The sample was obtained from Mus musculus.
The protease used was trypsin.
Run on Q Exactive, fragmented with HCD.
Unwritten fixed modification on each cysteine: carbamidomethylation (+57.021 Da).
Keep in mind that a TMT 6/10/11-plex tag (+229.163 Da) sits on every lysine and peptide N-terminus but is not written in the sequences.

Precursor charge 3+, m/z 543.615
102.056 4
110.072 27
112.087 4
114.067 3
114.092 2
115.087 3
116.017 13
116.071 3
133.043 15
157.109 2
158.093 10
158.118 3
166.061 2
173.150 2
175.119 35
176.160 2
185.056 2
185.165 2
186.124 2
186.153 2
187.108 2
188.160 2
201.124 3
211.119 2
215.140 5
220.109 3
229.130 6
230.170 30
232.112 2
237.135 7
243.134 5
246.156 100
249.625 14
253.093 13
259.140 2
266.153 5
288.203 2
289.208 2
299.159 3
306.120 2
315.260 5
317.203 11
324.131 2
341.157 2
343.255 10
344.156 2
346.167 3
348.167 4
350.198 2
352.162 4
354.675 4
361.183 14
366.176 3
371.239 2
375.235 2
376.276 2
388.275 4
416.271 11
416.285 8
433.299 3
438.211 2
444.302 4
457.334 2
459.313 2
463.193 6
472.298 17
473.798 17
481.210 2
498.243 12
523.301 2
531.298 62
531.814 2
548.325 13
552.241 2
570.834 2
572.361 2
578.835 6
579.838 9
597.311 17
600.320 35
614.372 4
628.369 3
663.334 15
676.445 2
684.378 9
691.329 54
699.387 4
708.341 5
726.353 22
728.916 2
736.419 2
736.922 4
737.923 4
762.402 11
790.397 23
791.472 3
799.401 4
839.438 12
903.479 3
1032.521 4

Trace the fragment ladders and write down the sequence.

Precursor neutral mass is 1627.823 Da (m/z 543.615, charge state 3+).

Stepping through the y ions from the C-terminus, beginning from water plus a proton (19.018):
y1 175.119: +156.101 = R
y2 246.156: +71.037 = A
y3 361.183: +115.027 = D
y4 498.243: +137.060 = H
y5 597.311: +99.068 = V
y6 726.353: +129.042 = E
y7 839.438: +113.085 = L/I
Subtracting the last y ion from MH+: 789.39 = an open gap

Reading from the N-terminal end, the b series starts at a proton (1.007):
b1 317.203: +316.196 = S with the terminal +229.16
b2 416.271: +99.068 = V
b3 531.298: +115.027 = D
b4 691.329: +160.031 = C(+57.02)
b5 790.397: +99.068 = V
b6 903.479: +113.082 = L/I
b7 1032.521: +129.042 = E

It matches SVDCVIEVHDAR, which is 1627.819 Da by calculation. Telling L from I takes more than these masses.

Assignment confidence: near certain, 99%
What each peak is: 102.056 imm. E, 110.072 imm. H, 112.087 imm. R-NH3, 133.043 imm. C(cam), 157.109 y1-H2O, 158.093 y1-NH3, 175.119 y1, 215.140 int(IE-CO), 229.130 y2-NH3, 230.170 intact tag, 237.135 int(VH), 243.134 int(IE), 246.156 y2, 249.625 y4^2+, 253.093 int(HD), 289.208 a1, 299.159 y5^2+, 317.203 b1, 324.131 int(HDA), 344.156 y3-NH3, 348.167 int(EVH-H2O), 352.162 int(VHD), 354.675 y6-H2O^2+, 361.183 y3, 366.176 int(EVH), 388.275 a2, 416.271 b2, 498.243 y4, 531.298 b3, 597.311 y5, 663.334 a4, 691.329 b4, 708.341 y6-H2O, 726.353 y6, 762.402 a5, 790.397 b5, 839.438 y7, 903.479 b6, 1032.521 b7